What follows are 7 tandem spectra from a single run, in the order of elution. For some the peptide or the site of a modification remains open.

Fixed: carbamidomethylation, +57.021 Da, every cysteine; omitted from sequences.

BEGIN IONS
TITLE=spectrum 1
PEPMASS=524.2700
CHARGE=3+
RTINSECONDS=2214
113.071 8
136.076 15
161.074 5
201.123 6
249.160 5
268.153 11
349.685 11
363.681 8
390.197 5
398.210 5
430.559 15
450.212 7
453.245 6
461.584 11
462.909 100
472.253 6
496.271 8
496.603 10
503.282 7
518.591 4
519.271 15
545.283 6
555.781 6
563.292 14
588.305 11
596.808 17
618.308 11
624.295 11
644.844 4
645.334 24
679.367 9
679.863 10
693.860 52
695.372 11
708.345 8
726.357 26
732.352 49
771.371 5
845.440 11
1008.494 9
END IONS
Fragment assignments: 732.352 -> y6; 726.357 -> b6; 136.076 -> imm(Y); 563.292 -> b5; 845.440 -> y7; 618.308 -> y5; 1008.494 -> y8; 363.681 -> b6(2+); 708.345 -> b6-H2O; 503.282 -> y4; 450.212 -> b4; 545.283 -> b5-H2O; 390.197 -> y3; 518.591 -> precursor-NH3(3+)
Peptide matches:
* PNHTIYINN(+0.98)LNEK, 0.85
* none of these, 0.15
Mods: deamidation on N9 | Calculated monoisotopic mass: 1569.7787 Da | Precursor mass error: +6.0 ppm

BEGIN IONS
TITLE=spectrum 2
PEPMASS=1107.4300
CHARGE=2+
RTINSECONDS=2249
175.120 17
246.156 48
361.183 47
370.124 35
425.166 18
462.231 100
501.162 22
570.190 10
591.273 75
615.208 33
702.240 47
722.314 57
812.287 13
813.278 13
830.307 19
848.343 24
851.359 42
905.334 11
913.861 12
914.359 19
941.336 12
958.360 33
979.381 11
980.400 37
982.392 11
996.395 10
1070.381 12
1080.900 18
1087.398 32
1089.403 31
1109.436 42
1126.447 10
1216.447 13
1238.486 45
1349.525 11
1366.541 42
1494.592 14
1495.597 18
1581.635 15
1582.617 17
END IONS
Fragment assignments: 462.231 -> y4; 591.273 -> y5; 722.314 -> y6; 246.156 -> y2; 361.183 -> y3; 702.240 -> b6-NH3; 1238.486 -> y10; 851.359 -> y7; 1366.541 -> y11; 1109.436 -> y9; 980.400 -> y8; 370.124 -> b3-NH3; 615.208 -> b5-NH3; 958.360 -> b8-NH3; 1087.398 -> b9-NH3; 848.343 -> y14(2+); 501.162 -> b4-NH3; 830.307 -> b7-NH3; 914.359 -> y15(2+) 13C; 1495.597 -> y12 13C; 175.120 -> y1; 1581.635 -> y13; 1494.592 -> y12; 1216.447 -> b10-NH3; 913.861 -> y15(2+); 1349.525 -> y11-NH3
Peptide matches:
* QEEMNSQQEEEEMETDAR at M+1, 0.65
* Q(+0.98)EEMNSQQEEEEMETDAR, 0.20
A deamidated peptide is hard to tell from a heavier isotope of the unmodified one.

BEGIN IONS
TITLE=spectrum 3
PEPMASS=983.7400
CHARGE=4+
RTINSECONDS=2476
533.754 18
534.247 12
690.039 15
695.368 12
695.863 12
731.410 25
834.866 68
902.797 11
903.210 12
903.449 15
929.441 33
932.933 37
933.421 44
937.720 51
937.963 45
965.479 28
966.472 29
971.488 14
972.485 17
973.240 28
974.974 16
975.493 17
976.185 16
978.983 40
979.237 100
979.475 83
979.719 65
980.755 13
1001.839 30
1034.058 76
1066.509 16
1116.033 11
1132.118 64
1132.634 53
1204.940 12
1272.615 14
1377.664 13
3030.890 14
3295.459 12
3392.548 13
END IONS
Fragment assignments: 979.237 -> precursor-NH3(4+); 1034.058 -> y20(2+); 834.866 -> b16(2+); 1132.118 -> y22(2+); 978.983 -> precursor-H2O(4+); 932.933 -> b18(2+); 929.441 -> y9; 533.754 -> y10(2+); 1066.509 -> y10; 695.368 -> y13(2+); 1116.033 -> b22(2+)
Peptide matches:
* GQHHQQQQAAGGSESHPVPPTAPLTPLLHGEGASQQPR at M+1, 0.60
* none of these, 0.40

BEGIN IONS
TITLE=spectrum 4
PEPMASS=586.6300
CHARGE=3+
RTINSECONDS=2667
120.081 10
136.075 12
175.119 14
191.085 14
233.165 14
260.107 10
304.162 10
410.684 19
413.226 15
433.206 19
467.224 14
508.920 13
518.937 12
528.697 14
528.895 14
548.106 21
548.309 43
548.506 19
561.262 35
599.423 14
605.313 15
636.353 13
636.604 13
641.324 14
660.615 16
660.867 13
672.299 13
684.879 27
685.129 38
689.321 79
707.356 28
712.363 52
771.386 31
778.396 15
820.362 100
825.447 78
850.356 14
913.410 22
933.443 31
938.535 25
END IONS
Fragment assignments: 820.362 -> y6; 689.321 -> y5; 825.447 -> b8; 712.363 -> b7; 561.262 -> y4; 933.443 -> y7; 938.535 -> b9; 410.684 -> y6(2+); 433.206 -> y3; 467.224 -> y7(2+); 175.119 -> y1; 641.324 -> b6; 672.299 -> y5-NH3; 260.107 -> int. MQ; 304.162 -> y2
Peptide matches:
* LAQQ(+0.98)QAALLMQQEER, 0.40
* LAQQQ(+0.98)AALLMQQEER, 0.35
* LAQ(+0.98)QQAALLMQQEER, 0.25
The fragments leave the site open.

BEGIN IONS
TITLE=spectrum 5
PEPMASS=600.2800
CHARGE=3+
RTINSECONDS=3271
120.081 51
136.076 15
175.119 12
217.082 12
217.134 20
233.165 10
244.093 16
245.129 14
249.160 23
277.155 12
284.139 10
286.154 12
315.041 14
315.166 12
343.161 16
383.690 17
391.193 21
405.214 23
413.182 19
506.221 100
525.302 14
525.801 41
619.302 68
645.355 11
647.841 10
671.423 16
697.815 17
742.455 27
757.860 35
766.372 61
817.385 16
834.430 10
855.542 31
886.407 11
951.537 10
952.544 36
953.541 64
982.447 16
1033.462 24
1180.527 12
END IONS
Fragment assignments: 506.221 -> y4; 619.302 -> y5; 766.372 -> y6; 120.081 -> imm(F); 1033.462 -> b8; 249.160 -> a2; 405.214 -> b3; 391.193 -> y3; 413.182 -> int. PWE; 697.815 -> y11(2+); 383.690 -> y6(2+); 982.447 -> y8; 817.385 -> b6; 136.076 -> imm(Y); 1180.527 -> b9; 277.155 -> b2; 175.119 -> y1; 217.082 -> int. ES; 886.407 -> b7-H2O; 284.139 -> int. PW
Peptide matches:
* YIQPWESEFIDSQ(+0.98)R, 0.99
Mods: deamidation on Q13 | Calculated monoisotopic mass: 1797.8210 Da | Precursor mass error: -1.6 ppm

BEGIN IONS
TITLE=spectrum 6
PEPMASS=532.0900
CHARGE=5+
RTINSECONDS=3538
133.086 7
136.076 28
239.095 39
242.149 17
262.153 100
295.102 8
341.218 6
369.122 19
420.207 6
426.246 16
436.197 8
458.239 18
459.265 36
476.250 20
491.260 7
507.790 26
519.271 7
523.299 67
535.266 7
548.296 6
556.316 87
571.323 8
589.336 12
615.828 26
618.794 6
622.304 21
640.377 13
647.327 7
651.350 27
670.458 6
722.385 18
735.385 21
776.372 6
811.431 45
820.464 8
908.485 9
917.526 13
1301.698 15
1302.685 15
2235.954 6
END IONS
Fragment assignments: 262.153 -> y5(2+); 556.316 -> y11(2+); 523.299 -> y5; 811.431 -> b8; 459.265 -> y9(2+); 507.790 -> y10(2+); 476.250 -> int. PPPPS; 722.385 -> b7-H2O; 426.246 -> y4; 1301.698 -> b14; 917.526 -> y9; 589.336 -> int. PPPPSL; 908.485 -> b9; 820.464 -> y8; 491.260 -> int. PPPAGA
Peptide matches:
* IPPTPFSAPPPAGAMIPPPPSLPGPPR, 0.90
Mods: none | Calculated monoisotopic mass: 2655.4247 Da | Precursor mass error: -4.2 ppm

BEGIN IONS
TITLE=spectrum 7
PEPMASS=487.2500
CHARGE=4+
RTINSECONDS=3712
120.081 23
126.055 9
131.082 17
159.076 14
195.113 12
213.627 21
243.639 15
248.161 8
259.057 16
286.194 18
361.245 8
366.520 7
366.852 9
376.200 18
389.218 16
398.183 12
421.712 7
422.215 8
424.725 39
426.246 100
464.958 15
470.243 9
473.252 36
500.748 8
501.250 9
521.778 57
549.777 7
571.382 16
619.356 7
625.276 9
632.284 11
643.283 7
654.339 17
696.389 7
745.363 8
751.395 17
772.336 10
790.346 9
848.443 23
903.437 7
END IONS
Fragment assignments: 426.246 -> y4; 521.778 -> y10(2+); 424.725 -> y8(2+); 473.252 -> y9(2+); 848.443 -> y8; 120.081 -> imm(F); 213.627 -> y4(2+); 376.200 -> y7(2+); 131.082 -> a2; 751.395 -> y7; 654.339 -> y6; 389.218 -> int. PPPP; 159.076 -> b2; 398.183 -> int. PWN; 195.113 -> int. PP; 632.284 -> int. PWNSF; 772.336 -> b7-H2O; 625.276 -> b6-H2O; 790.346 -> b7; 745.363 -> int. PWNSFL; 643.283 -> b6; 903.437 -> b8
Peptide matches:
* SAPWNSFLPPPPPMPGPR at M+1, 0.90
Mods: none | Calculated monoisotopic mass: 1943.9716 Da

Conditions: The sample analysed here came from Homo sapiens. The digesting enzyme was trypsin. Fragmentation was carried out by HCD.